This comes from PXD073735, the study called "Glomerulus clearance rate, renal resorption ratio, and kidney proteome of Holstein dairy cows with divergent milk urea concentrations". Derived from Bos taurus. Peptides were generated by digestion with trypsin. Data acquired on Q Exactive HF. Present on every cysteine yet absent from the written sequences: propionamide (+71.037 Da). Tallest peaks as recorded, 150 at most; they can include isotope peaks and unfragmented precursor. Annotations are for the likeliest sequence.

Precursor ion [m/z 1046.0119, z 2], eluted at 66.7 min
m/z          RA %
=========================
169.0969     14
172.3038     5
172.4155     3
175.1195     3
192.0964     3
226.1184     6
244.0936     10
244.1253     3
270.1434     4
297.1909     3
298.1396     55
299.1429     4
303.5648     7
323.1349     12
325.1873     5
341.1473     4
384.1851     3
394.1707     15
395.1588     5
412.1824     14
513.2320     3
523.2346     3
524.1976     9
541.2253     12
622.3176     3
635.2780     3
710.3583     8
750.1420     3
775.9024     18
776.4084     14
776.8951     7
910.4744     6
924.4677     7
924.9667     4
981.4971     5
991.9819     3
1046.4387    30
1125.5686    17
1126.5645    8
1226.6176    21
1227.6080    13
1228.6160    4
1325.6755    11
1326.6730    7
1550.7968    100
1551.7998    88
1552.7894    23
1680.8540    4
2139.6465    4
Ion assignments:
y1: 175.1195
y5: 710.3583
y7: 910.4744
y10: 1125.5686
y11: 1226.6176
y12: 1325.6755
y15: 1550.7968
y15++: 775.9024
y18++: 924.4677
b2: 244.0936
b3: 341.1473
b4: 412.1824
b5: 541.2253
b3-H2O: 323.1349
b4-H2O: 394.1707
b4-NH3: 395.1588
b5-NH3: 524.1976
a4: 384.1851
a5: 513.2320
int. PA: 169.0969
int. PGA: 226.1184
int. PAE: 298.1396
int. PGAV: 325.1873
int. PAE isotope: 299.1429
y15++ isotope: 776.4084
y18++ isotope: 924.9667
y10 isotope: 1126.5645
y12 isotope: 1326.6730
y15 isotope: 1551.7998
Possible identities: {"ENPAEPGAVTGSATVTTFWR": "99%"}
Calculated mass: 2090.0069 Da
Mass error: +1.1 ppm
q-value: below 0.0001
Source protein: Aspartate dehydrogenase domain-containing protein (ASPDH, A0AAA9SND2)
Residues: 323-342
Observed mass: 2090.009 Da
Order taken from the database: E1-N2, P6-A8, G11-A13, T14-V15, T16-W19